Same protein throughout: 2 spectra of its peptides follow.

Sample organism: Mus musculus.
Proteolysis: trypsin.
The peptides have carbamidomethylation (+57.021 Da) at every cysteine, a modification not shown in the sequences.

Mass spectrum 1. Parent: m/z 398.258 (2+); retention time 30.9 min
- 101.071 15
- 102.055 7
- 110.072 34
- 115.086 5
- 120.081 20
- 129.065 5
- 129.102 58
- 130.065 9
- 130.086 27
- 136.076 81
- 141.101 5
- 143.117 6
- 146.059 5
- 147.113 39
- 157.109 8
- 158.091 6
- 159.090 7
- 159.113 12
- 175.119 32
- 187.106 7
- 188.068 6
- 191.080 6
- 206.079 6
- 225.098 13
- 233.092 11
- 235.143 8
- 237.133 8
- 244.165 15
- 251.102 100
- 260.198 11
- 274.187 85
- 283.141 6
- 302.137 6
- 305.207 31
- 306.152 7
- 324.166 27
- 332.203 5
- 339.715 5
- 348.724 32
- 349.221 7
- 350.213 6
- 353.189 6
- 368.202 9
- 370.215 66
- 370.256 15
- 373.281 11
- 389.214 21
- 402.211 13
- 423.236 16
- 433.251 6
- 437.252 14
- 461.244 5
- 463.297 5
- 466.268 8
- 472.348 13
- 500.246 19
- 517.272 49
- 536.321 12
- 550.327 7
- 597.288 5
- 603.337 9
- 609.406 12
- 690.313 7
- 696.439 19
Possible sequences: {"VSHVIIK": 0.99}
Annotation: y(1) (147.113), y(2) (260.198), y(3) (373.281), y(4) (472.348), y(5) (609.406), y(5)^2 (305.207), y(6) (696.439), y(6)^2 (348.724), b(2) (187.106), b(3) (324.166), b(4) (423.236), b(5) (536.321), y(1)-H2O (129.102), y(1)-NH3 (130.086), y(6)-H2O^2 (339.715), b(3)-H2O (306.152), a(2) (159.113), int(SHVI) (437.252), imm H (110.072)

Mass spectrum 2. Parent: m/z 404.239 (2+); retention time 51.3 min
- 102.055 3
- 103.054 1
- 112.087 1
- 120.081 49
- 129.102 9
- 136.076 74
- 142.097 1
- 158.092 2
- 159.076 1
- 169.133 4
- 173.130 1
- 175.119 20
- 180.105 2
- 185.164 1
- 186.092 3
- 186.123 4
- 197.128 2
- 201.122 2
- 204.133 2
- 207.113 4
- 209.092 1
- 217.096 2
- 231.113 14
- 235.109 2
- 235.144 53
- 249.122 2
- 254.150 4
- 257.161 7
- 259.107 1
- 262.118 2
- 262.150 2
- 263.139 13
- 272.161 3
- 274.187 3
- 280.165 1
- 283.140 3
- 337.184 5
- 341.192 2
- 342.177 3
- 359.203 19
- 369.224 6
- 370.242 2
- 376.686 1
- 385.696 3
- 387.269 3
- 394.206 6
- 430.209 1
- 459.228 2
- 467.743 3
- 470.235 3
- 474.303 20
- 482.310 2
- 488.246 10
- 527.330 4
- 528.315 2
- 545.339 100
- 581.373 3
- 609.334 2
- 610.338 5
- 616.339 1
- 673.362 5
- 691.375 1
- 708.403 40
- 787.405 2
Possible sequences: {"VYASIVR": 0.99}
Annotation: y(1) (175.119), y(2) (274.187), y(3) (387.269), y(4) (474.303), y(5) (545.339), y(6) (708.403), b(2) (263.139), y(1)-NH3 (158.092), y(2)-NH3 (257.161), y(3)-NH3 (370.242), y(5)-H2O (527.330), y(5)-NH3 (528.315), y(6)-NH3 (691.375), a(2) (235.144), int(AS) (159.076), int(SI-CO) (173.130), int(SI) (201.122), int(YA-CO) (207.113), int(YA) (235.109), int(ASI-H2O) (254.150), int(ASI) (272.161), imm R-NH3 (112.087), imm Y (136.076)
Probable second peptide in the scan: EFFNGKEPSR (3+), giving y(2) (262.150), y(3) (359.203), y(4) (488.246), y(5) (616.339), y(6) (673.362), y(7) (787.405)

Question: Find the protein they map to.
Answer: Lactase/phlorizin hydrolase (Lct, F8VPT3).